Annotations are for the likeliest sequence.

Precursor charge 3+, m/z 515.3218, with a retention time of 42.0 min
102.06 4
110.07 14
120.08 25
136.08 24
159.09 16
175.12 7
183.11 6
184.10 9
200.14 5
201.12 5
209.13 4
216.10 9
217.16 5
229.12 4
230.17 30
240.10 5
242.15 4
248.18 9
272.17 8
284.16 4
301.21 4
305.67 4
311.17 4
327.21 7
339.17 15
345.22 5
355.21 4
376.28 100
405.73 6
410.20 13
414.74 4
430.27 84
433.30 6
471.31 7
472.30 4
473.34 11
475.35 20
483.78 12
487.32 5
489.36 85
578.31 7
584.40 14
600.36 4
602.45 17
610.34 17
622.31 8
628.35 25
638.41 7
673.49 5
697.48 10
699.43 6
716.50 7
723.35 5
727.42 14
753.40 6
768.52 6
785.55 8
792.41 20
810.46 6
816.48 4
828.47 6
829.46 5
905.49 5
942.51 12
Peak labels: 376.28 is y1+ +K[+229.1629], 489.36 is y2+ +L, 602.45 is y3+ +I, 716.50 is y4+ +N, 301.21 is b1+ +[+229.1629]-A, 628.35 is b4+ +EPT, 727.42 is b5+ +V, 828.47 is b6+ +T, 942.51 is b7+ +N, 610.34 is b4-H2O+, 810.46 is b6-H2O+, 600.36 is a4+, 699.43 is a5+, 102.06 is imm(E), 230.17 is whole tag
Sequence: [+229.1629]-AEPTVTNILK[+229.1629] (99%)
Modifications: a TMT 6/10/11-plex tag on the N-terminus and a TMT 6/10/11-plex tag on K10; Matched intensity: 41%; Cleavages seen: 7 of 9; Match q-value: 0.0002; Neutral mass: 1542.944 Da; Residues whose order the peaks leave open: E2-T4

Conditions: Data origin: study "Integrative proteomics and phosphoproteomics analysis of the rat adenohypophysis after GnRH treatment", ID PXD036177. The sample comes from Rattus norvegicus. Recorded for this sample: material: adenohypophysis; multiplexed conditions: negative control and GnRH (gonadorelin) treated. Digestion of the proteins employed trypsin. Fragmentation by HCD; spectra measured on Q Exactive HF.